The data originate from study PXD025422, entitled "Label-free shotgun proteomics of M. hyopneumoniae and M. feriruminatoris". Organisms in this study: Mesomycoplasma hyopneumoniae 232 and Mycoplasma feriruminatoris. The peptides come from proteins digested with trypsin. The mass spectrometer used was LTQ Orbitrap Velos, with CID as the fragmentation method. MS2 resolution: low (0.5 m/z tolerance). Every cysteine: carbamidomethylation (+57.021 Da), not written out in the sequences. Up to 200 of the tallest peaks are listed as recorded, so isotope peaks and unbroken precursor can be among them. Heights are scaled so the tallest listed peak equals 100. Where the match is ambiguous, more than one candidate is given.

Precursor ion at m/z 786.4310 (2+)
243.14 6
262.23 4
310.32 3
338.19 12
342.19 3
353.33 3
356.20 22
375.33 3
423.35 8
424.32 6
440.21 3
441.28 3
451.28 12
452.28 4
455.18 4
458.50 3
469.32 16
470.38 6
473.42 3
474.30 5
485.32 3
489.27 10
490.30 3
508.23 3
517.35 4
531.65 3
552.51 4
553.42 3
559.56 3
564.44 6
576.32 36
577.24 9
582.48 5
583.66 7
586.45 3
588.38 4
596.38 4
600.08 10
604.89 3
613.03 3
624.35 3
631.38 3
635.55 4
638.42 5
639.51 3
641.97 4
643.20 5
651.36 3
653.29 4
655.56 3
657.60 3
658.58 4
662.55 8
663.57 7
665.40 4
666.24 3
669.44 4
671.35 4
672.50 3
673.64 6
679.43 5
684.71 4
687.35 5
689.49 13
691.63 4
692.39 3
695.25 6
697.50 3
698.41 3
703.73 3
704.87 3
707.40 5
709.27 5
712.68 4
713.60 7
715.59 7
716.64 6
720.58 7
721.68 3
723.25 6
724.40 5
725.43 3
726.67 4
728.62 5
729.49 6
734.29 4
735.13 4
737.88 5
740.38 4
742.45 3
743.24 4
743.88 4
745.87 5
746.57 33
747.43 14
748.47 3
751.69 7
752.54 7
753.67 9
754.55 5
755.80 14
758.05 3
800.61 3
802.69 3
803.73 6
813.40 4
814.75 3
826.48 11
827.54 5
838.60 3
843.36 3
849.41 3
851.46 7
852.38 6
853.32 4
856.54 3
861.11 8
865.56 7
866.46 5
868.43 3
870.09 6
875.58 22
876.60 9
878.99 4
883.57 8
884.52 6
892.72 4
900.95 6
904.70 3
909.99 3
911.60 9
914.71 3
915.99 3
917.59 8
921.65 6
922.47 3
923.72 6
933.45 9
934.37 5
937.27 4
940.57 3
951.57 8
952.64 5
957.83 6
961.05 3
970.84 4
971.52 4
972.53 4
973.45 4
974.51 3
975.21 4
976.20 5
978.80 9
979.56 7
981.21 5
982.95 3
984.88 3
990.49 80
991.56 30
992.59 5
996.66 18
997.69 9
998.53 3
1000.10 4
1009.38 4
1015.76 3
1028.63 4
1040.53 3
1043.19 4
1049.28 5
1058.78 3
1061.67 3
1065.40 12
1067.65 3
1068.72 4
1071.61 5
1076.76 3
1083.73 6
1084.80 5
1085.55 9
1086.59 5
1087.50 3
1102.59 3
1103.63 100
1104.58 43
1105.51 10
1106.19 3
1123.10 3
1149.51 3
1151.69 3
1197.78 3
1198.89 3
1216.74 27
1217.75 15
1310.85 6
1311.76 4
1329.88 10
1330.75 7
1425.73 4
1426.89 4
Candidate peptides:
  EILIIDEGLSNLDK - 99%
Explained intensity: 50%; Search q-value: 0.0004; Neutral mass: 1570.847 Da
Peak labels:
b2 243.14
y2 262.23
b3-H2O 338.19
b3 356.20
y3 375.33
b4-H2O 451.28
b4-H2O isotope 452.28
b4 469.32
b4 isotope 470.38
y4 489.27
y4 isotope 490.30
b5-H2O 564.44
y5 576.32
y5 isotope 577.24
b5 582.48
y11-H2O++ 600.08
a6 669.44
b6-H2O 679.43
y6 689.49
b6 697.50
y7 746.57
y7 isotope 747.43
b7 826.48
b7 isotope 827.54
b8-H2O 865.56
b8-H2O isotope 866.46
y8 875.58
y8 isotope 876.60
b8 883.57
y9-H2O 972.53
y9 990.49
y9 isotope 991.56
b9 996.66
b9 isotope 997.69
b10 1083.73
b10 isotope 1084.80
y10-H2O 1085.55
y10 1103.63
y10 isotope 1104.58
b11 1197.78
b11 isotope 1198.89
y11 1216.74
y11 isotope 1217.75
b12 1310.85
y12 1329.88
y12 isotope 1330.75